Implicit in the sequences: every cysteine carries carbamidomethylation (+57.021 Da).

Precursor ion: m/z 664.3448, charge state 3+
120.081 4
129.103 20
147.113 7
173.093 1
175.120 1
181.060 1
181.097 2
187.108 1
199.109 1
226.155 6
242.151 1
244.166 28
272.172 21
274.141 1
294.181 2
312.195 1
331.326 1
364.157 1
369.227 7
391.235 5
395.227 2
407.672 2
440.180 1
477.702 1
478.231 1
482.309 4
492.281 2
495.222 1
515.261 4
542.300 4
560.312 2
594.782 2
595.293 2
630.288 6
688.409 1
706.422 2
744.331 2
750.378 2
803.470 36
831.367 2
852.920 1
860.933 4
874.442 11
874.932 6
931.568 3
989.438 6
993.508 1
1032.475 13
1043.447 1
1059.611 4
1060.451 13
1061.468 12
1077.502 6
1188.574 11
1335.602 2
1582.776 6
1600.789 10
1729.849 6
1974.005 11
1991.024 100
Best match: RKDDDNSTGAKPTLTFPK
Match confidence: 99%
Molecular formula: C85H139N25O30
Theoretical neutral mass: 1990.0120 Da
Precursor error: +0.3 ppm
Share of listed intensity explained: 78%
Bond coverage: 13 of 17
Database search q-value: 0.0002
Source protein: Vesicle-associated membrane protein/synaptobrevin-binding protein isoform X1 (LOC113494037, A0A7E5VI16)
Protein positions: 174-191
Protein's organism: Trichoplusia ni
Residues whose order the peaks leave open: R1-D4, T13-L14
Assignments: 147.113 -> y1, 244.166 -> y2, 391.235 -> y3, 492.281 -> y4, 706.422 -> y6, 803.470 -> y7, 931.568 -> y8, 1059.611 -> y10, 515.261 -> b4, 630.288 -> b5, 744.331 -> b6, 831.367 -> b7, 989.438 -> b9, 495.222 -> b9++, 1060.451 -> b10, 1188.574 -> b11, 594.782 -> b11++, 750.378 -> b14++, 1600.789 -> b15, 874.442 -> b16++, 129.103 -> y1-H2O, 226.155 -> y2-H2O, 294.181 -> y5-H2O++, 688.409 -> y6-H2O, 364.157 -> b6-NH3++, 407.672 -> b7-NH3++, 1043.447 -> b10-NH3, 1582.776 -> b15-H2O, 1729.849 -> b16-H2O, 1032.475 -> a10, 1991.024 -> p, 181.097 -> internal-PT-H2O, 199.109 -> internal-PT, 312.195 -> internal-PTL, 560.312 -> internal-PTLTF, 120.081 -> F immonium

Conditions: Species in the dataset: Spodoptera frugiperda and Trichoplusia ni. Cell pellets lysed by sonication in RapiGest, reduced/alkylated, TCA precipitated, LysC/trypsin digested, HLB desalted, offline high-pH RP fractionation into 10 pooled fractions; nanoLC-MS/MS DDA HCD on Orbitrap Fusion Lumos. The sample: strain: High Five; material: cells; extract: tryptic peptides, high pH reversed-phase prefractionated; method: MaxQuant Andromeda peak list, HCD FTMS. The peptides come from proteins digested with trypsin. Peaks come from MaxQuant's processed lists, in which most multiply charged fragments are given as 1+.